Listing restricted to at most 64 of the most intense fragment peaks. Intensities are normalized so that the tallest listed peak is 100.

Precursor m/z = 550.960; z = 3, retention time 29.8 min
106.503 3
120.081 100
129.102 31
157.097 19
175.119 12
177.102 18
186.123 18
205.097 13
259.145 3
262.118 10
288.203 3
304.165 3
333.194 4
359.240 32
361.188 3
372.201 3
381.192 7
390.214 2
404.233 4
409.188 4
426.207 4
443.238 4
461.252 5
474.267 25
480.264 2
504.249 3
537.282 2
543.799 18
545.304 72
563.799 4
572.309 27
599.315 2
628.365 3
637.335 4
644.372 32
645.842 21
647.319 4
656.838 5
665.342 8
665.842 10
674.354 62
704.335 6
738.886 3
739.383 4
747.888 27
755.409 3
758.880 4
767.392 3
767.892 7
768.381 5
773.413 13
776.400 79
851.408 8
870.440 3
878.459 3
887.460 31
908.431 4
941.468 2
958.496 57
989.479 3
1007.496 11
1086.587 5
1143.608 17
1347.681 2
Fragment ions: 175.119 = y1+; 288.203 = y2+; 359.240 = y3+; 474.267 = y4+; 545.304 = y5+; 644.372 = y6+; 773.413 = y7+; 887.460 = y8+; 958.496 = y9+; 1086.587 = y10+; 543.799 = y10++; 1143.608 = y11+; 572.309 = y11++; 645.842 = y12++; 674.354 = y13++; 747.888 = y14++; 776.400 = y15++; 157.097 = b2+; 304.165 = b3+; 361.188 = b4+; 878.459 = b9+; 1007.496 = b10+; 504.249 = b10++; 755.409 = y7-H2O+; 941.468 = y9-NH3+; 563.799 = y11-NH3++; 637.335 = y12-NH3++; 665.842 = y13-NH3++; 767.392 = y15-H2O++; 767.892 = y15-NH3++; 989.479 = b10-H2O+; 129.102 = a2+; 333.194 = a4+; 177.102 = internal-GF-CO; 186.123 = internal-GK; 205.097 = internal-GF; 262.118 = internal-GFG; 390.214 = internal-GFGK; 409.188 = internal-GFGF; 120.081 = immonium F
Ranking:
- VGFGFGKANEVADAIR, 99%
Formula: C74H115N21O22
Calculated monoisotopic mass: 1649.8526 Da
Backbone bonds with an ion: 15 of 15
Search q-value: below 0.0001
From protein: Small ribosomal subunit protein uS5 (rpsE, B2UQM7)
Protein's organism: Akkermansia muciniphila
Precursor neutral mass: 1649.858 Da

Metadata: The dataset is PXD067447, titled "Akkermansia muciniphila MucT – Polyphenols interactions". Organism(s): Akkermansia muciniphila ATCC BAA-835. Recorded for this sample: strain: MucT (ATCC BAA-835); material: cells; medium: basal medium; treatment: vehicle control; time: 21 h. Proteins were proteolysed with trypsin. The peptide ions were fragmented by HCD; the mass spectrometer was Orbitrap Exploris 480.